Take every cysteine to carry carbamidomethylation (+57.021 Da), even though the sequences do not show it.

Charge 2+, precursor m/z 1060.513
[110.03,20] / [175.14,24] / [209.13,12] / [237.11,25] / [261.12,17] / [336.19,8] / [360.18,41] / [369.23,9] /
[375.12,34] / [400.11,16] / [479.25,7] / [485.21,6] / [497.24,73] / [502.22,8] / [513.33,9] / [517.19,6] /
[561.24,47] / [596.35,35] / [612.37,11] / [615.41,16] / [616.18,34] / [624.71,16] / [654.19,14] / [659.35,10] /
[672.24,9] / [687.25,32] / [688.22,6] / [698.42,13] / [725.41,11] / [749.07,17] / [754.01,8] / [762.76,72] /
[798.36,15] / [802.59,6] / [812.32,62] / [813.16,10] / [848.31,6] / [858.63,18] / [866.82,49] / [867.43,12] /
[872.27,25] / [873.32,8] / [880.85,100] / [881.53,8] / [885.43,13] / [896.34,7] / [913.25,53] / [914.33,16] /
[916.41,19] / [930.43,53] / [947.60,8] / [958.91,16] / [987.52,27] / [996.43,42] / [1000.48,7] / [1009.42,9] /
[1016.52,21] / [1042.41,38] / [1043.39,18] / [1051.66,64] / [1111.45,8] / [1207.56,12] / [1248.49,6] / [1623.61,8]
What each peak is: {"y(3) +GGK": 261.12, "y(4) +V": 360.18, "y(5) +H": 497.24, "y(6) +V": 596.35, "y(7) +E": 725.41, "y(9) +HF": 1009.42, "y(11) +PT": 1207.56, "b(3) +RNE": 400.11, "b(5) +SE": 616.18, "b(6) +A": 687.25, "b(8) +PE": 913.25, "b(10) +PT": 1111.45, "b(11) +H": 1248.49, "b(11) 2+": 624.71, "b(12) 2+ +F": 698.42, "b(13) 2+ +E": 762.76, "b(14) +V": 1623.61, "b(14) 2+": 812.32, "b(15) 2+ +H": 880.85, "b(16) 2+ +V": 930.43, "b(17) 2+ +G": 958.91, "b(18) 2+ +G": 987.52, "y(5)-H2O": 479.25, "y(17)-H2O 2+": 916.41, "b(8)-NH3": 896.34, "a(6)": 659.35, "a(8)": 885.43, "precursor-H2O 2+": 1051.66, "H immonium": 110.03, "b(6) M+1": 688.22, "b(8) M+1": 914.33}
Best candidate: RNESEAPEPTHFEVHVGGK [0.99]
Formula: C91H138N28O31; Calculated mass: 2119.0083 Da; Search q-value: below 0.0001; Protein: Putative virion structural protein 26 (SPN3US_0259, G5DF02); Location: 478-496; Measured neutral mass: 2119.011 Da; Order taken from the database: R1-E3, S4-E5, P7-E8, P9-T10

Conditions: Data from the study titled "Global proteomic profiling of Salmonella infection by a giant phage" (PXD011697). Species of origin: Salmonella phage SPN3US. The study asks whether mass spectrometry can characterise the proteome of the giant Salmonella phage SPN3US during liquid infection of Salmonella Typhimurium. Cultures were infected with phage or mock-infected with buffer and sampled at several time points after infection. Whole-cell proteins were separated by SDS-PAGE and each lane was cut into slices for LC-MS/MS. Sample details: material: cells; medium: M9CA medium with glucose. Protein cleavage by trypsin. Mass spectrometer used: Orbitrap Fusion Lumos. Fragment tolerance: 0.5 m/z.